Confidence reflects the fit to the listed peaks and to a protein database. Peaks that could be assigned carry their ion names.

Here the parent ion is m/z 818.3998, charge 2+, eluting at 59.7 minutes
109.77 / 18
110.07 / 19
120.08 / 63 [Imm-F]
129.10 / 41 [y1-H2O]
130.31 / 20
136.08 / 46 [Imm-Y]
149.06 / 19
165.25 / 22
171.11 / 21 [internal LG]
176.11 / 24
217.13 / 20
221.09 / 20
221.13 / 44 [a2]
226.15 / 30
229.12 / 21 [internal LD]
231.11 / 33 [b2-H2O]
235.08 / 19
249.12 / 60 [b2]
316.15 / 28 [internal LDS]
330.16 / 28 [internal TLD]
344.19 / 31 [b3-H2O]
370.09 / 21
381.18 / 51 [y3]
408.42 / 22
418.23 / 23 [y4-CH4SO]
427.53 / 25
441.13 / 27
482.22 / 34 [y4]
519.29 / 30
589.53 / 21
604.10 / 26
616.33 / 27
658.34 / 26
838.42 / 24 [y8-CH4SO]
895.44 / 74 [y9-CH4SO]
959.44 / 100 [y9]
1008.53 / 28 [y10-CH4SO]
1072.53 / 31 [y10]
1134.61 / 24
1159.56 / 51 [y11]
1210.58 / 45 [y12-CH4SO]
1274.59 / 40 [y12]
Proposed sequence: FTLDSLGSGLYTSM(ox)K (confident, 99%)
Modified residues: oxidation on M14; Monoisotopic mass: 1634.7862 Da; Error: -0.7 ppm; Matched intensity: 67%; Bonds covered: 7 of 14; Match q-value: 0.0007; Precursor neutral mass: 1634.785 Da; Stretches of unproven order: F1-T2, G7-Y11, S13-K15

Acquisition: Sample source (organism): Actinia fragacea. Digest: trypsin. Spectrometer: Q Exactive HF.